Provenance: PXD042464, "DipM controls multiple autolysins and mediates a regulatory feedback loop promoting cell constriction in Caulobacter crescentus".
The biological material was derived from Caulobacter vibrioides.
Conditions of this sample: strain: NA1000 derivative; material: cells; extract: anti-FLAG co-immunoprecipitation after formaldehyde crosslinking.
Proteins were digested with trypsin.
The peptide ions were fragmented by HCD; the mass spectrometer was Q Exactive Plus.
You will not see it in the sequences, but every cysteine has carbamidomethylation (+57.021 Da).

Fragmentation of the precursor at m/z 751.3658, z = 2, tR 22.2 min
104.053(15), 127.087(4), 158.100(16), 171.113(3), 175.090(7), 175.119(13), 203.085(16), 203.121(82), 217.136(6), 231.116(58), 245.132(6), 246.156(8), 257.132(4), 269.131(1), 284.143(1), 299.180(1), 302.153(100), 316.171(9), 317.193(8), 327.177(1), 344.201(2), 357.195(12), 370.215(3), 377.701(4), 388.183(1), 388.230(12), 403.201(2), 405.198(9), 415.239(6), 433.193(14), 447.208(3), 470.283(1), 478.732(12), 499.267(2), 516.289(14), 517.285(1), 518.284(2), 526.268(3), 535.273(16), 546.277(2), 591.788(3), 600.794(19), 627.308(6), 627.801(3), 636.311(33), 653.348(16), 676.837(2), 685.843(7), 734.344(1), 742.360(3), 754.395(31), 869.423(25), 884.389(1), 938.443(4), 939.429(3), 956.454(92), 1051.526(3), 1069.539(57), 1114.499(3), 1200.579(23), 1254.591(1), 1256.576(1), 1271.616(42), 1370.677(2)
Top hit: MVAMLSDTHQAAAR [secure]
Chemical formula: C61H104N20O20S2 | Mass error: -0.4 ppm | Taxon: Caulobacter vibrioides | Residues the ladder does not order: none
Assignments:
175.119 y1
246.156 y2
317.193 y3
388.230 y4
516.289 y5
653.348 y6
754.395 y7
377.701 y7++
869.423 y8
956.454 y9
478.732 y9++
1069.539 y10
535.273 y10++
1200.579 y11
600.794 y11++
1271.616 y12
636.311 y12++
1370.677 y13
685.843 y13++
231.116 b2
302.153 b3
433.193 b4
546.277 b5
1114.499 b10
1256.576 b12
299.180 y3-H2O
499.267 y5-NH3
938.443 y9-H2O
939.429 y9-NH3
1051.526 y10-H2O
526.268 y10-H2O++
591.788 y11-H2O++
1254.591 y12-NH3
627.308 y12-H2O++
627.801 y12-NH3++
676.837 y13-H2O++
284.143 b3-H2O
203.121 a2
405.198 a4
518.284 a5
742.360 precursor-H2O++
171.113 int(VA)
175.090 int(AM-CO)
203.085 int(AM)
217.136 int(ML-CO)
245.132 int(ML)
316.171 int(AML)
403.201 int(AMLS)
415.239 int(VAML)
104.053 M immonium